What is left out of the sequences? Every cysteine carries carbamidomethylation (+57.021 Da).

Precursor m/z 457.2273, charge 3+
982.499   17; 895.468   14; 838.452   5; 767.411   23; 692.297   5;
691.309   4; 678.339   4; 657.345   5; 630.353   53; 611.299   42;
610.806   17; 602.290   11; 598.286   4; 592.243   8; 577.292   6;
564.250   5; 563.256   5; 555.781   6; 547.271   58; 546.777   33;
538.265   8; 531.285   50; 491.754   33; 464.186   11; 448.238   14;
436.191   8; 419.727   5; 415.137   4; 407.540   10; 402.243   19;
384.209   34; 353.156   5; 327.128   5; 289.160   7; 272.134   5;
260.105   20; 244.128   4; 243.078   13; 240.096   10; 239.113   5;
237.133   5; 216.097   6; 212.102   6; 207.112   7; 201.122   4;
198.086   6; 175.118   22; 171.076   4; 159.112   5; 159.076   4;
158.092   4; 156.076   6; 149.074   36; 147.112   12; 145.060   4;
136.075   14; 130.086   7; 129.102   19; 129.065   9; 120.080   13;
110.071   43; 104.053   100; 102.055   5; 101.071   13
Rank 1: MQQSGAHVELNR - almost certain
Elemental formula: C55H92N20O19S
Monoisotopic mass: 1368.6568 Da
Mass error: +2.4 ppm
Matched intensity: 73%
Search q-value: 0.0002
Protein match: Far upstream element-binding protein 3-like isoform X1 (LOC116290080, A0A6P8H924)
Location: 419-430
Cleavage: one end was not made by the enzyme
Peak assignments:
  101.071 Q immonium
  102.055 E immonium
  104.053 M immonium
  110.071 H immonium
  129.065 int GA
  145.060 int SG
  158.092 y1-NH3
  175.118 y1
  198.086 int QS-H2O
  216.097 int QS
  237.133 int HV
  243.078 b2-NH3
  260.105 b2
  272.134 y2-NH3
  289.160 y2
  353.156 int SGAH
  384.209 y6^2
  402.243 y3
  419.727 y7^2
  448.238 y8^2
  491.754 y9^2
  531.285 y4
  546.777 y10-H2O^2
  547.271 y10-NH3^2
  555.781 y10^2
  610.806 y11-H2O^2
  611.299 y11-NH3^2
  630.353 y5
  767.411 y6
  838.452 y7
  895.468 y8
  982.499 y9

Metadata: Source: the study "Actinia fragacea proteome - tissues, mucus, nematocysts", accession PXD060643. Sample organism: Actinia fragacea. Sample conditions: extract: SDT buffer protein extract, trypsin digest. The digestion used trypsin. Acquired on Q Exactive HF.